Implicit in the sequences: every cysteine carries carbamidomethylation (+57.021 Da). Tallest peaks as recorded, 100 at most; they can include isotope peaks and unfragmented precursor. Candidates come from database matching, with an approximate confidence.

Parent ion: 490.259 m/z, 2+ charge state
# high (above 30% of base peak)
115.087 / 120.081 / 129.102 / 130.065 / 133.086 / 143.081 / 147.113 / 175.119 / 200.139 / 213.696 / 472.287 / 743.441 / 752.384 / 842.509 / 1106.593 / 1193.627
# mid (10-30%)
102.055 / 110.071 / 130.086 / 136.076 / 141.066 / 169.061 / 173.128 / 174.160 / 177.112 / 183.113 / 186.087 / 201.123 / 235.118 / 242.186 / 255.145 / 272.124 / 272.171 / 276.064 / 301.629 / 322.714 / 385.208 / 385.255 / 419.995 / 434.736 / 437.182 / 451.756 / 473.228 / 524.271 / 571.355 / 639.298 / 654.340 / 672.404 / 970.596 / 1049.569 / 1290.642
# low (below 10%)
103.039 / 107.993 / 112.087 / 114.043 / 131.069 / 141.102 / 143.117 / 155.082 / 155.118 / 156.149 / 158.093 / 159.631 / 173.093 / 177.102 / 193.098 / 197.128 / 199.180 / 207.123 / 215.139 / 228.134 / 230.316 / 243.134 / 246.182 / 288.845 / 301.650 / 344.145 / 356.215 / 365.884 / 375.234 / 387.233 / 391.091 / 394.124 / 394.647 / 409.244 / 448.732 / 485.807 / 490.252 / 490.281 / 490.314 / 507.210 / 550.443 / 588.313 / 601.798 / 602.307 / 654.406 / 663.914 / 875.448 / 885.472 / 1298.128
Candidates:
1) NLLDDYVK - good
Modified residues: none
Calculated monoisotopic mass: 978.5022 Da
Cleavages seen: 6 of 7
Precursor neutral mass: 978.503 Da
Annotation: 129.102 [y1-H2O], 130.086 [y1-NH3], 136.076 [imm. Y], 147.113 [y1], 200.139 [a2], 228.134 [b2], 246.182 [y2], 409.244 [y3], 524.271 [y4], 639.298 [y5], 752.384 [y6]

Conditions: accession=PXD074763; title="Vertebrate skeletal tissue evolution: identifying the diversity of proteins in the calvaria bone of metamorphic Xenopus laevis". Species of origin: Xenopus laevis. Experimental condition: material: calvaria bone (frontoparietal); time: stage NF60 (metamorphic tadpole). Cleavage enzyme: trypsin. Tandem mass spectra were obtained on Q Exactive HF-X. Peaks come from MaxQuant's processed lists, in which most multiply charged fragments are given as 1+.